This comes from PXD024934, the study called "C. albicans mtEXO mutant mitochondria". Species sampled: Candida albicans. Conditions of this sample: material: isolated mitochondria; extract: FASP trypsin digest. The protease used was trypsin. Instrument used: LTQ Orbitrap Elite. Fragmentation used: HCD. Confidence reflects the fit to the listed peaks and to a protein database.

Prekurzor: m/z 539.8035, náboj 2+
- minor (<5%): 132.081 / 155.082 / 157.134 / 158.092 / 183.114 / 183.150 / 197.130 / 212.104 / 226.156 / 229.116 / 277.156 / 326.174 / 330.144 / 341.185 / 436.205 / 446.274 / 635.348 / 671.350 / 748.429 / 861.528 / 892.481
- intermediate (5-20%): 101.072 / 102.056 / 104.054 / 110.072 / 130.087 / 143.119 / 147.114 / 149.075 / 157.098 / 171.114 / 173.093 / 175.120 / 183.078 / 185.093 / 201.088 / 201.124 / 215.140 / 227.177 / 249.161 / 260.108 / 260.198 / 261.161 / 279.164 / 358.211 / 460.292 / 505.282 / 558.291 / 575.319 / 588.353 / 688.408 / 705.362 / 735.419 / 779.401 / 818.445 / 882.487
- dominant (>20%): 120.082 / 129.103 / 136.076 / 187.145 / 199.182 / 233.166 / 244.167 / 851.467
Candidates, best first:
* FIIFAENPK: 99%
Modifications: none; Elemental formula: C53H79N11O13; Precursor error: +6.1 ppm; Backbone bonds with an ion: 6 of 8; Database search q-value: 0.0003; From protein: Type I sorting receptor (PEP1, A0A1D8PFH5); Species: Candida albicans
Interpreted peaks: 120.082 imm(F) | 233.166 a2 | 129.103 y1-H2O | 244.167 y2 | 261.161 b2 | 147.114 y1 | 818.445 y7 | 705.362 y6 | 130.087 y1-NH3 | 102.056 imm(E) | 558.291 y5 | 358.211 y3 | 226.156 y2-H2O | 341.185 y3-NH3